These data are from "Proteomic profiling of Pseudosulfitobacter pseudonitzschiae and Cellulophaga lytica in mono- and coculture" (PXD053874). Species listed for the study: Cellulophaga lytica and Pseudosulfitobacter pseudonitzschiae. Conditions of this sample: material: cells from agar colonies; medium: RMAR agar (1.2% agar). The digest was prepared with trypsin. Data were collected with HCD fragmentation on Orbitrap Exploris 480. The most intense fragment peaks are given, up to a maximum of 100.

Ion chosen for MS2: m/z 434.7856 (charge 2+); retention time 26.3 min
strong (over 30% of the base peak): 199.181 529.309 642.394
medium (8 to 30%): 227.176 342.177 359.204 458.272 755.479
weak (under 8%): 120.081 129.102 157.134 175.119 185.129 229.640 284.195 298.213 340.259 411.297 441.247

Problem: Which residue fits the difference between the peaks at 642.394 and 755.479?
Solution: It works out to 113.085, which fits leucine or isoleucine (L/I) (residue mass 113.084).

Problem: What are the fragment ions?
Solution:
mz,ion
157.13,internal LA-CO
175.12,y1
185.13,internal LA
199.18,a2
227.18,b2
284.20,internal LAV
298.21,b3
642.39,y6
755.48,y7

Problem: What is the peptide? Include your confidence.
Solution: ILAVTVPR
Est. probability: 99%
Competing matches: nothing close

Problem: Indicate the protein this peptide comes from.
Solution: Transglycosylase SLT domain protein (SULPSESMR1_01915, A0A221K1D4, Pseudosulfitobacter pseudonitzschiae), residues 156 to 163; it is shared, with other genes numbering 2.

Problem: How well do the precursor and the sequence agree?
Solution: The mass error is +2.8 ppm, as the calculated m/z is 434.7844.